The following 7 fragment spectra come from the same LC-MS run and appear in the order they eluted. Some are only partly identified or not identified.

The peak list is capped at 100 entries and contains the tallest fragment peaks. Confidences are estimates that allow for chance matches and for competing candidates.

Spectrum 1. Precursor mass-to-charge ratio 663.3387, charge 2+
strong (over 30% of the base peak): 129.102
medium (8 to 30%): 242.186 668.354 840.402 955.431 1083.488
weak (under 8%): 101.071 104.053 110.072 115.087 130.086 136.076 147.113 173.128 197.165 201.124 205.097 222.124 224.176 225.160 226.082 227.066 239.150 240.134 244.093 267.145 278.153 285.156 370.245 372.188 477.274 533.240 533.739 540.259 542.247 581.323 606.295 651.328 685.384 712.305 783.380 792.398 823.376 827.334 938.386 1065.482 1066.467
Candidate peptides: {"LKQDGDSFRMK via the M+1 peak": "99%"}
Explained intensity: 82% | From protein: Cytoplasmic dynein 1 heavy chain 1 (Dync1h1, Q9JHU4) | Order not fixed by the main ion series: F8-R9
Peaks accounted for:
  101.071 imm. Q
  104.053 imm. M
  129.102 y1-H2O
  130.086 y1-NH3
  147.113 y1
  224.176 b2-H2O
  225.160 b2-NH3
  242.186 b2
  244.093 int QD
  278.153 y2
  370.245 b3
  372.188 int KQD
  533.240 y9-H2O²⁺
  533.739 y9-NH3²⁺
  542.247 y9²⁺
  581.323 y4
  606.295 y10²⁺
  651.328 y5-NH3
  668.354 y5
  783.380 y6
  823.376 y7-NH3
  840.402 y7
  955.431 y8
  1065.482 y9-H2O
  1066.467 y9-NH3
  1083.488 y9

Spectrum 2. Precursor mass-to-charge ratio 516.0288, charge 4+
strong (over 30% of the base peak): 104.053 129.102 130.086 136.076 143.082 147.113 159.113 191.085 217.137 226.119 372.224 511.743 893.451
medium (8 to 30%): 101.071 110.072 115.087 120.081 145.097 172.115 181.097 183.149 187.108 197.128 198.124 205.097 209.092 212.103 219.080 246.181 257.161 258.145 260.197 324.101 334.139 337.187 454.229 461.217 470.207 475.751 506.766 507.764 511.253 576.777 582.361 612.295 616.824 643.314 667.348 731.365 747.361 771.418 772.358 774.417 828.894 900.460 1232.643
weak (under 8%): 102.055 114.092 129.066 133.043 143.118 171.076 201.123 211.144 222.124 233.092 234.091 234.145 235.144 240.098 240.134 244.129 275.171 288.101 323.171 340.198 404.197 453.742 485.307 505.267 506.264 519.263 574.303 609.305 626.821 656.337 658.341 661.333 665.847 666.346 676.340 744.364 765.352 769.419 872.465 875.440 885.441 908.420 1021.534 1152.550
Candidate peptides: {"MLQRIEEHN(deam)AKQPLPQK": "98%"}
Explained intensity: 33% | From protein: Ketohexokinase (Khk, P97328) | Order not fixed by the main ion series: M1-E6
Peaks accounted for:
  101.071 imm. Q
  102.055 imm. E
  104.053 imm. M
  110.072 imm. H
  129.102 y1-H2O
  130.086 y1-NH3
  147.113 y1
  217.137 a2
  257.161 y2-H2O
  258.145 y2-NH3
  275.171 y2
  372.224 y3
  485.307 y4
  519.263 b8²⁺
  576.777 b9²⁺
  582.361 y5
  612.295 b10²⁺
  676.340 b11²⁺
  731.365 b12-H2O²⁺
  771.418 b6
  872.465 a7
  900.460 b7
  1152.550 b9

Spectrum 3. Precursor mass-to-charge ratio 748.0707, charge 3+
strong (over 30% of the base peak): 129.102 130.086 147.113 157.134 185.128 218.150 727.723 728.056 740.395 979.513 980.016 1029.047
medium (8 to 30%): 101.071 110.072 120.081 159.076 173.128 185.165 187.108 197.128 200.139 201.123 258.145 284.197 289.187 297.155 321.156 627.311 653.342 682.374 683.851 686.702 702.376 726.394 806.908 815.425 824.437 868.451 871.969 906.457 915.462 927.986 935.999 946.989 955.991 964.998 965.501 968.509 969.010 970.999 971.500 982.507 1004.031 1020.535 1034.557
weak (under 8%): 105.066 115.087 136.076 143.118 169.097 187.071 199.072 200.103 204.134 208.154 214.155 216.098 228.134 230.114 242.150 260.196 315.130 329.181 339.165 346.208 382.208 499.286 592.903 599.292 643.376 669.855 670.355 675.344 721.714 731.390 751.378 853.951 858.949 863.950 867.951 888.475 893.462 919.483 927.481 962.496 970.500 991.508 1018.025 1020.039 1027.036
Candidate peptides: {"ALVSQLHERAQYVRLGGSEK via the M+1 peak": "90%"}
Explained intensity: 51% | From protein: Methylcrotonoyl-CoA carboxylase beta chain, mitochondrial (Mccc2, Q3ULD5) | Order not fixed by the main ion series: A1-L2, H7-E8, R9-E19
Peaks accounted for:
  101.071 imm. Q
  110.072 imm. H
  129.102 y1-H2O
  130.086 y1-NH3
  136.076 imm. Y
  147.113 y1
  157.134 a2
  185.128 b2
  228.134 int LGG
  230.114 y5-H2O²⁺
  258.145 y2-H2O
  284.197 b3
  329.181 int SQL
  499.286 b5
  653.342 y17³⁺
  682.374 y12²⁺
  806.908 y14-NH3²⁺
  815.425 y14²⁺
  871.969 y15²⁺
  927.481 y16-NH3²⁺
  927.986 y16-NH3²⁺ 13C
  935.999 y16²⁺
  970.500 y17-H2O²⁺
  970.999 y17-NH3²⁺
  971.500 y17-NH3²⁺ 13C
  979.513 y17²⁺
  980.016 y17²⁺ 13C
  1020.039 y18-H2O²⁺
  1020.535 y18-NH3²⁺
  1029.047 y18²⁺

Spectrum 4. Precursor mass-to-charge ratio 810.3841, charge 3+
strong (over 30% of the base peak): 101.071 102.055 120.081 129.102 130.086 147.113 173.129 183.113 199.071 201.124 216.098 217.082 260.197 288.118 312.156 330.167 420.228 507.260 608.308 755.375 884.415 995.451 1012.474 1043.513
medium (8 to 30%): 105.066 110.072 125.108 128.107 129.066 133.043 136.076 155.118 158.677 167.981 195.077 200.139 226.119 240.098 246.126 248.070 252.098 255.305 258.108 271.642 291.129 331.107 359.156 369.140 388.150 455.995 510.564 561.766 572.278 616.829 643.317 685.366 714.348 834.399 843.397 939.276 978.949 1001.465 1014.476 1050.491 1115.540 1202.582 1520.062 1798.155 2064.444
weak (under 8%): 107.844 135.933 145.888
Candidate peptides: {"LSEAAGRVGSDASSQQEFTSC(cam)LK via the M+1 peak": "98%"}
Explained intensity: 76% | From protein: Peroxisomal biogenesis factor 19 (Pex19, Q8VCI5) | Order not fixed by the main ion series: L1-S2, A5-R7, V8-D11, A12-Q15
Peaks accounted for:
  101.071 imm. Q
  102.055 imm. E
  120.081 imm. F
  129.066 int AG
  129.102 y1-H2O
  130.086 y1-NH3
  133.043 imm. C(cam)
  147.113 y1
  173.129 a2
  183.113 b2-H2O
  199.071 int SE-H2O
  201.124 b2
  216.098 int SQ
  217.082 int SE
  240.098 int QE-H2O
  248.070 int SC(cam)
  258.108 int QE
  260.197 y2
  288.118 int SEA
  312.156 b3-H2O
  330.167 b3
  359.156 int SEAA
  420.228 y3
  507.260 y4
  561.766 y9-H2O²⁺
  608.308 y5
  685.366 b7
  755.375 y6
  884.415 y7
  995.451 y8-NH3
  1012.474 y8
  1014.476 y19²⁺
  1043.513 b11

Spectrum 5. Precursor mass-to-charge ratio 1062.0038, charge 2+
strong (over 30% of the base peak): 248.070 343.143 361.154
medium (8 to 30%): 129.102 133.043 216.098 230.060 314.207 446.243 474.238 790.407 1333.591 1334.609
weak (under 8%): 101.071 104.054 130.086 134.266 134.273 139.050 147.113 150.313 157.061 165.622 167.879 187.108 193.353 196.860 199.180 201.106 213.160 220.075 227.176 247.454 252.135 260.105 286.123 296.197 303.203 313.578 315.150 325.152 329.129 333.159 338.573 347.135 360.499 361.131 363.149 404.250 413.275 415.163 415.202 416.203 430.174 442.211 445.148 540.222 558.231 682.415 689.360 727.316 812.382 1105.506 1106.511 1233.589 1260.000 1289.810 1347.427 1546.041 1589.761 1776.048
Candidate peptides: {"C(cam)SLIVSQPMGEETGNNTGVK via the M+2 peak": "99%"}
Explained intensity: 73% | From protein: Golgin subfamily A member 4 (Golga4, Q91VW5) | Order not fixed by the main ion series: C1-S2, V5-Q7, P8-M9, G10-E12, G14-N16, G18-V19
Peaks accounted for:
  101.071 imm. Q
  104.054 imm. M
  129.102 y1-H2O
  130.086 y1-NH3
  133.043 a1
  147.113 y1
  187.108 int VS
  199.180 int LI-CO
  213.160 int IV
  216.098 int SQ
  220.075 a2
  227.176 int LI
  230.060 b2-H2O
  248.070 b2
  286.123 int PMG
  296.197 int SLI-H2O
  303.203 y3
  314.207 int SLI
  333.159 a3
  343.143 b3-H2O
  361.154 b3
  404.250 y4
  413.275 int SLIV
  415.163 int PMGE
  446.243 a4
  474.238 b4
  689.360 y7
  790.407 y8
  1105.506 y11
  1106.511 y11 13C
  1333.591 y13

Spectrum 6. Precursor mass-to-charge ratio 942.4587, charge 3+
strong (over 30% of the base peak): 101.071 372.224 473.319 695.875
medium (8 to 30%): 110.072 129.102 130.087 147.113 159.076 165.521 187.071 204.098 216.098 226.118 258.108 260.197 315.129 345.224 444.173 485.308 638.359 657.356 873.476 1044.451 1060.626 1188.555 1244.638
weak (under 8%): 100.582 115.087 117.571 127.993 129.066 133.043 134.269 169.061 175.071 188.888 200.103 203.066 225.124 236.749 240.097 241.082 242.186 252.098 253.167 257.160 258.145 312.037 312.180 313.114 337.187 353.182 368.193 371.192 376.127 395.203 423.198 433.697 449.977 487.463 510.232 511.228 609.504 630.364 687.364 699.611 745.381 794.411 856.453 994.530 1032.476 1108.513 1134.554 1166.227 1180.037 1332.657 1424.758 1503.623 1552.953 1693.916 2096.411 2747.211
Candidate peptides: {"DAQELSQNTC(cam)IKQDAQSLHGDIPQK via the M+1 peak": "90%"}
Explained intensity: 43% | From protein: Nucleolar RNA helicase 2 (Ddx21, Q9JIK5) | Order not fixed by the main ion series: D1-A2, S6-Q16, S17-L18, G20-D21, P23-Q24
Peaks accounted for:
  101.071 imm. Q
  110.072 imm. H
  129.102 y1-H2O
  130.087 y1-NH3
  133.043 imm. C(cam)
  147.113 y1
  159.076 a2
  169.061 b2-H2O
  187.071 b2
  257.160 y2-H2O
  258.145 y2-NH3
  315.129 b3
  353.182 int QEL-H2O
  371.192 int QEL
  372.224 y3
  376.127 int NTC(cam)
  395.203 int SLHG
  423.198 int LHGD
  444.173 b4
  485.308 y4
  657.356 y6
  794.411 y7
  994.530 y9
  1134.554 y20²⁺

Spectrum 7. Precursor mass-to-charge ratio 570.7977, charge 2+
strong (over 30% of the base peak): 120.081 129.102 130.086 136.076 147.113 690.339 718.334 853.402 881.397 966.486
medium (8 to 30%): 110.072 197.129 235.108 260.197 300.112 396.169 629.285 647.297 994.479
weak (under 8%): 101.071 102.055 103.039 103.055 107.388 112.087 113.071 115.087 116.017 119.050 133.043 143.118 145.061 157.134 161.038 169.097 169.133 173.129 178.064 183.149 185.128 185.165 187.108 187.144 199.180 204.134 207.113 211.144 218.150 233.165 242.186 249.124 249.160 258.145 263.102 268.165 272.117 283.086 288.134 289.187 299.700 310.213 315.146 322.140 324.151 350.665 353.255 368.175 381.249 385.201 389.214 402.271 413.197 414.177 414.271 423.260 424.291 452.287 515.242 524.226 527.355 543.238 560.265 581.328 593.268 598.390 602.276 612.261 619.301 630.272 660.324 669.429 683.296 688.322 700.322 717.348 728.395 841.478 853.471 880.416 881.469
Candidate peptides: {"C(pyrocam)RIFSAYIK": "75%"}
Peaks accounted for:
  112.087 imm. R-NH3
  116.017 a1
  120.081 imm. F
  129.102 y1-H2O
  130.086 y1-NH3
  136.076 imm. Y
  147.113 y1
  207.113 int FS-CO
  235.108 int FS
  242.186 y2-H2O
  260.197 y2
  272.117 a2
  283.086 b2-NH3
  300.112 b2
  315.146 b5-H2O²⁺
  322.140 int SAY
  324.151 b5²⁺
  350.665 b6-H2O²⁺
  385.201 a3
  396.169 b3-NH3
  413.197 b3
  423.260 y3
  543.238 b4-NH3
  560.265 b4
  581.328 y5
  619.301 a5
  629.285 b5-H2O
  630.272 b5-NH3
  647.297 b5
  690.339 a6
  700.322 b6-H2O
  718.334 b6
  728.395 y6
  841.478 y7
  853.402 a7
  881.397 b7
  966.486 a8
  994.479 b8

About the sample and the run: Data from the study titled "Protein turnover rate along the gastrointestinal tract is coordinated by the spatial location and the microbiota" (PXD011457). Sample organism: Mus musculus. Sample conditions: fraction: SAX fraction pH 11. The sample was digested using trypsin. The spectra were recorded with HCD fragmentation.